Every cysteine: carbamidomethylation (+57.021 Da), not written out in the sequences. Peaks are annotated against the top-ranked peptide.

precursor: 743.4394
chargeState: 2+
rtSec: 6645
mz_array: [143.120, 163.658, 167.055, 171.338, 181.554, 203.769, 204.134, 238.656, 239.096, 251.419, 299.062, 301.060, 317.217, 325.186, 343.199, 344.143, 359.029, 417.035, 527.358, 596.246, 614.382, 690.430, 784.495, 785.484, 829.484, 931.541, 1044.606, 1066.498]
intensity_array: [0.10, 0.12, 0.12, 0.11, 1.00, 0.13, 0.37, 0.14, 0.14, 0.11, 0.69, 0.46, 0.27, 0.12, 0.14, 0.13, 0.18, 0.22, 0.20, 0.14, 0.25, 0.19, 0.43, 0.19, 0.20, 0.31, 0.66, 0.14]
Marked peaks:
1044.606: y10
784.495: y8
204.134: y2
931.541: y9
317.217: y3
614.382: y6
527.358: y5
343.199: b4
325.186: b4-H2O
Candidate sequences:
  ALASVIM(ox)GLSPILGK (0.99)
Share of listed intensity explained: 38%
Cleavages seen: 8 of 14
From protein: Serine/threonine-protein phosphatase 2A 65 kDa regulatory subunit A alpha isoform (Ppp2r1a, Q76MZ3)
Residues: 344-358
Cleavage: one end was not made by the enzyme
Order not shown by the fragments: A1-S4, G8-L9, P11-I12, G14-K15

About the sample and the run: The material is from Mus musculus. Sample details: strain: immortalized bone-marrow-derived macrophages (iBMDM); material: cells; genotype: wild type; treatment: Pam3CSK4 priming then transfected Kdo2-lipid A (double stimulation); time: 6 h priming then 24 h transfection. The proteins underwent trypsin digestion. MS/MS on LTQ Orbitrap Elite, fragmentation by HCD.